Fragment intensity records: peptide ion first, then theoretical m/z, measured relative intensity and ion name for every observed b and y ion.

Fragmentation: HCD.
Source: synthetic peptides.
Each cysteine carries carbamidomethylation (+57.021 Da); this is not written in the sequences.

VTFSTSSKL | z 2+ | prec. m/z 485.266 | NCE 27
<132.102, 3> = y1
<201.123, 46> = b2
<260.197, 7> = y2
<347.229, 6> = y3
<385.208, 6> = y7++
<434.261, 10> = y4
<535.309, 20> = y5
<622.341, 45> = y6
<769.409, 100> = y7
<870.457, 39> = y8

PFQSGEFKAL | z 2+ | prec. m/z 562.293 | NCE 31
<132.102, 20> = y1
<203.139, 31> = y2
<245.128, 100> = b2
<331.234, 33> = y3
<373.187, 67> = b3
<460.219, 10> = b4
<461.227, 8> = b8++
<478.302, 29> = y4
<496.745, 43> = b9++
<646.283, 40> = b6
<664.366, 24> = y6
<751.398, 67> = y7
<793.352, 30> = b7
<879.457, 63> = y8
<921.446, 15> = b8
<1026.526, 56> = y9

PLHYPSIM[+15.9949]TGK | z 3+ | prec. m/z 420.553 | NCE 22
<147.113, 4> = y1
<174.605, 1> = b3++
<204.134, 5> = y2
<211.144, 4> = b2
<226.612, 3> = y4++
<256.137, 13> = b4++
<283.154, 5> = y5++
<304.663, 8> = b5++
<305.182, 12> = y3
<348.203, 39> = b3
<375.197, 100> = y7++
<404.721, 6> = b7++
<452.217, 38> = y4
<456.728, 18> = y8++
<478.239, 7> = b8++
<511.266, 41> = b4
<525.258, 18> = y9++
<528.763, 1> = b9++
<557.273, 4> = b10++
<565.301, 25> = y5
<581.800, 18> = y10++
<652.333, 32> = y6
<695.351, 20> = b6
<749.386, 38> = y7
<808.435, 4> = b7
<912.450, 4> = y8

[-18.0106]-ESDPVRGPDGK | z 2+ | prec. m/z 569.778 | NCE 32
<147.113, 9> = y1
<199.071, 1> = b2
<204.134, 56> = y2
<319.161, 4> = y3
<411.151, 6> = b4
<413.233, 100> = y8++
<416.214, 4> = y4
<470.746, 3> = y9++
<473.235, 9> = y5
<510.219, 1> = b5
<629.337, 10> = y6
<666.321, 9> = b6
<723.342, 7> = b7
<728.405, 3> = y7
<820.395, 1> = b8
<825.458, 4> = y8
<935.422, 41> = b9
<992.443, 10> = b10

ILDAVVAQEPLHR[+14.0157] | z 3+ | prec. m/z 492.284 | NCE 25
<189.135, 6> = y1
<227.175, 29> = b2
<268.669, 5> = y4++
<326.194, 3> = y2
<342.202, 11> = b3
<397.219, 5> = y6++
<413.239, 4> = b4
<432.738, 18> = y7++
<439.278, 2> = y3
<482.272, 41> = y8++
<512.308, 3> = b5
<531.806, 21> = y9++
<536.330, 40> = y4
<567.325, 20> = y10++
<611.376, 2> = b6
<624.838, 100> = y11++
<665.373, 21> = y5
<681.380, 39> = y12++
<793.432, 24> = y6
<864.469, 43> = y7
<963.537, 22> = y8
<1062.605, 1> = y9

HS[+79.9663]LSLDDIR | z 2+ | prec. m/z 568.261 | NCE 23
<175.119, 4> = y1
<288.203, 100> = y2
<305.065, 12> = b2
<403.230, 9> = y3
<418.149, 2> = b3
<505.181, 1> = b4
<518.257, 4> = y4
<618.265, 1> = b5
<631.341, 5> = y5
<718.373, 7> = y6
<733.292, 6> = b6
<831.457, 13> = y7
<848.319, 62> = b7
<961.403, 1> = b8
<998.455, 12> = y8

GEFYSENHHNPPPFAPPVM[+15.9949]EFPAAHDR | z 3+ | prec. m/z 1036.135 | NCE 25
<175.119, 6> = y1
<334.140, 2> = b3
<427.205, 2> = y3
<608.244, 4> = b10++
<643.303, 2> = y11++
<656.771, 5> = b11++
<666.332, 8> = y6
<691.830, 100> = y12++
<705.297, 8> = b12++
<727.348, 7> = y13++
<753.823, 1> = b13++
<813.400, 3> = y7
<827.358, 8> = b14++
<862.876, 37> = b15++
<897.935, 11> = y16++
<911.403, 5> = b16++
<942.443, 3> = y8
<946.462, 35> = y17++
<964.380, 2> = b8
<1003.483, 2> = y18++
<1009.463, 3> = b18++
<1089.478, 3> = y9
<1101.438, 4> = b9
<1215.481, 28> = b10
<1221.036, 2> = b21++
<1285.599, 7> = y11
<1312.534, 3> = b11
<1382.652, 20> = y12
<1453.689, 2> = y13
<1653.708, 2> = b14
<1697.810, 2> = y15
<1724.745, 14> = b15

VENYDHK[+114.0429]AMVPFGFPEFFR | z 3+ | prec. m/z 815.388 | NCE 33
<175.119, 7> = y1
<229.118, 19> = b2
<322.187, 2> = y2
<343.161, 8> = b3
<348.179, 7> = y5++
<450.224, 4> = y7++
<469.256, 8> = y3
<506.225, 2> = b4
<536.246, 5> = b8++
<572.285, 15> = y9++
<598.298, 5> = y4
<601.767, 4> = b9++
<651.301, 2> = b10++
<695.351, 63> = y5
<758.310, 9> = b6
<842.420, 9> = y6
<899.441, 59> = y7
<1000.448, 6> = b7
<1046.509, 35> = y8
<1071.485, 13> = b8
<1143.562, 100> = y9
<1202.526, 16> = b9
<1242.631, 4> = y10
<1301.594, 17> = b10

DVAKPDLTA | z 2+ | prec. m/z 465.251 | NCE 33
<191.103, 100> = y2
<215.103, 80> = b2
<286.140, 17> = b3
<414.235, 6> = b4
<420.727, 4> = b8++
<511.287, 5> = b5
<516.266, 74> = y5
<626.314, 50> = b6
<644.361, 15> = y6
<715.398, 59> = y7
<739.398, 57> = b7
<840.446, 4> = b8